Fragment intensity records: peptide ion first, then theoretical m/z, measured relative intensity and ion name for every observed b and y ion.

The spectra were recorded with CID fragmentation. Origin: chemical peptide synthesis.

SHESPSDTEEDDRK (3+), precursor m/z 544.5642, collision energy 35
209.624 2 y3++
225.098 35 b2
303.214 22 y2
331.659 18 y5++
354.141 15 b3
418.241 10 y3
421.170 5 b8++
441.173 8 b4
446.704 38 y7++
485.691 2 b9++
533.268 30 y4
538.226 50 b5
596.260 25 y10++
607.726 18 b11++
625.258 5 b6
639.776 58 y11++
662.310 22 y5
665.239 10 b12++
704.297 100 y12++
740.285 20 b7
743.290 12 b13++
791.353 10 y6
841.332 5 b8
892.401 5 y7
970.375 5 b9

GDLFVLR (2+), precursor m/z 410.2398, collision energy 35
173.056 5 b2
175.119 6 y1
286.140 25 b3
288.203 21 y2
324.216 37 y5++
381.729 1 y6++
387.271 100 y3
433.208 17 b4
532.277 11 b5
534.340 59 y4
645.361 7 b6
647.424 14 y5

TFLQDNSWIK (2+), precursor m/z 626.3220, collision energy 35
249.123 36 b2
260.197 4 y2
362.207 15 b3
446.276 9 y3
490.266 9 b4
502.264 72 y8++
533.308 9 y4
575.798 8 y9++
605.293 12 b5
647.351 17 y5
719.336 2 b6
762.378 47 y6
806.368 2 b7
890.437 70 y7
992.447 4 b8
1003.521 100 y8
1105.531 10 b9

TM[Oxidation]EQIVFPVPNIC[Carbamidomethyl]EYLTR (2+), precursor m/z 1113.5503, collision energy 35
378.133 2 b3
506.192 4 b4
552.314 2 y4
583.287 1 y9++
619.276 8 b5
718.344 17 b6
754.882 2 y12++
841.387 6 y6
865.412 24 b7
954.471 2 y7
962.465 2 b8
1061.534 27 b9
1063.026 22 y17++
1068.514 1 y8
1165.567 63 y9
1264.635 3 y10
1361.688 100 y11
1385.713 3 b12
1508.757 55 y12
1607.825 14 y13
1720.909 3 y14

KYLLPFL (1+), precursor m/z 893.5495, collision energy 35
279.170 2 y2
292.166 3 b2
376.223 18 y3
405.250 7 b3
489.307 11 y4
518.334 100 b4
602.391 1 y5
615.386 5 b5
762.455 67 b6
765.455 5 y6

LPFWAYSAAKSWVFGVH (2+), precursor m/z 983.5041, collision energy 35
312.167 18 y3
358.213 7 b3
459.235 54 y4
515.777 22 y9++
544.292 17 b4
551.296 1 y10++
558.303 27 y5
568.300 2 b10++
594.812 2 y11++
615.329 31 b5
676.343 17 y12++
704.856 3 b12++
711.862 7 y13++
744.383 34 y6
754.390 5 b13++
778.392 54 b6
804.902 59 y14++
827.924 11 b14++
831.415 99 y7
856.435 14 b15++
865.424 16 b7
878.436 78 y15++
905.969 38 b16++
926.962 97 y16++
936.461 31 b8
959.510 61 y8
1007.499 41 b9
1030.547 74 y9
1101.584 53 y10
1135.594 34 b10
1188.616 100 y11
1222.625 25 b11
1351.679 93 y12
1408.705 22 b12
1422.716 59 y13
1507.773 63 b13
1608.796 13 y14
1654.842 28 b14
1711.863 8 b15
1755.864 7 y15
1810.932 99 b16

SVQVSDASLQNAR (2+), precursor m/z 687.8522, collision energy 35
246.156 8 y2
315.166 33 b3
360.199 34 y3
414.235 27 b4
481.239 1 y9++
488.258 63 y4
501.267 16 b5
530.773 1 y10++
594.802 100 y11++
601.342 34 y5
616.294 13 b6
644.336 2 y12++
759.411 35 y7
774.363 18 b8
874.438 46 y8
887.447 20 b9
961.470 97 y9
1015.505 23 b10
1060.538 44 y10
1129.548 11 b11
1188.597 5 y11
1200.585 10 b12

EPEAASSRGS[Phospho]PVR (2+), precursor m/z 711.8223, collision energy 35
227.103 1 b2
356.145 1 b3
371.240 88 y3
414.696 1 b8++
427.182 2 b4
463.216 3 y8++
498.219 3 b5
498.735 5 y9++
534.253 25 y10++
538.238 4 y4
575.232 1 b11++
585.251 3 b6
595.260 16 y5
598.775 72 y11++
624.766 6 b12++
647.301 100 y12++
672.284 6 b7
751.361 2 y6
828.385 4 b8
838.393 2 y7
885.406 10 b9
925.425 7 y8
996.462 3 y9
1052.404 4 b10
1067.499 3 y10
1248.526 12 b12
1293.595 1 y12

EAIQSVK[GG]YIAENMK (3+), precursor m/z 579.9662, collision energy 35
201.087 4 b2
261.123 3 y4++
278.153 2 y2
296.642 7 y5++
314.171 2 b3
353.184 11 y6++
392.196 5 y3
434.715 12 y7++
435.738 7 b7++
442.230 2 b4
517.269 5 b8++
521.239 30 y4
529.262 3 b5
555.784 30 y8++
573.811 4 b9++
592.276 100 y5
605.318 5 y9++
609.330 2 b10++
628.330 5 b6
648.834 26 y10++
673.851 5 b11++
705.360 33 y6
712.864 11 y11++
730.873 8 b12++
769.406 28 y12++
796.393 4 b13++
804.924 6 y13++
868.423 20 y7
870.468 3 b7

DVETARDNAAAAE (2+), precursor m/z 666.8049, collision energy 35
219.098 8 y2
290.135 5 y3
344.145 1 b3
361.172 5 y4
432.209 3 y5
445.193 1 b4
451.204 6 b8++
486.723 3 b9++
516.230 3 b5
522.241 7 b10++
546.252 1 y6
557.760 47 b11++
559.757 5 y11++
593.278 100 b12++
609.291 4 y12++
787.358 1 b7
817.380 4 y8
888.417 2 y9
901.401 3 b8
972.438 13 b9
989.465 2 y10
1043.475 18 b10
1114.512 36 b11
1118.507 2 y11
1185.549 5 b12